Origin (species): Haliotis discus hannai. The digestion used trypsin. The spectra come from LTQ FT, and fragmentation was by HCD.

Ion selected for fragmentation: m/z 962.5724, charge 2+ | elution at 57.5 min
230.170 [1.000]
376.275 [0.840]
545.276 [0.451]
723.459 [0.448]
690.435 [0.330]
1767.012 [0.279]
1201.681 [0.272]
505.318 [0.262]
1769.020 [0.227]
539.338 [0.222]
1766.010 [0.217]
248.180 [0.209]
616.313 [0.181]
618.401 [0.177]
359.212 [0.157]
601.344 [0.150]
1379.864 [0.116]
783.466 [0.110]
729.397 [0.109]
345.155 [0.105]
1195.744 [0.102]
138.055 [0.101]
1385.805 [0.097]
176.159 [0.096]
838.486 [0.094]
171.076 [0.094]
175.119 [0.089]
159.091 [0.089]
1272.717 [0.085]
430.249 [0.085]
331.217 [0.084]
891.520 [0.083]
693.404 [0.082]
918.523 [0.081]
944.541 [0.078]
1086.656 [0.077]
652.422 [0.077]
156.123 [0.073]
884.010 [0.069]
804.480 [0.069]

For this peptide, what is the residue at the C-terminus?
Residue: lysine (K).

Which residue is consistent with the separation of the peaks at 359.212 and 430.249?
The match is alanine (A): gap 71.037, residue mass 71.037.

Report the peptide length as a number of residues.
Length: 11 residues.

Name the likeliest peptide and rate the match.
{"(tmt)-EAN(deam)AIK(tmt)DALYK(tmt)": "99%"}

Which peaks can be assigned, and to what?
376.28 is y1 | 539.34 is y2 | 652.42 is y3 | 723.46 is y4 | 838.49 is y5 | 1195.74 is y6 | 1379.86 is y8 | 690.44 is y8^2+ | 783.47 is y10^2+ | 359.21 is b1 | 430.25 is b2 | 545.28 is b3 | 616.31 is b4 | 729.40 is b5 | 1086.66 is b6 | 1201.68 is b7 | 601.34 is b7^2+ | 1272.72 is b8 | 1385.81 is b9 | 693.40 is b9^2+ | 331.22 is a1 | 230.17 is cleaved tag

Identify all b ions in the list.
b1, b2, b3, b4, b5, b6, b7, b8 and b9.

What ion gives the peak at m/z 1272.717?
Assignment for m/z 1272.717: b8, i.e. the first 8 residues (EANAIKDA), charge 1+.

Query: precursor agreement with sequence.
Calculated m/z 962.5716 implies an error of +0.9 ppm.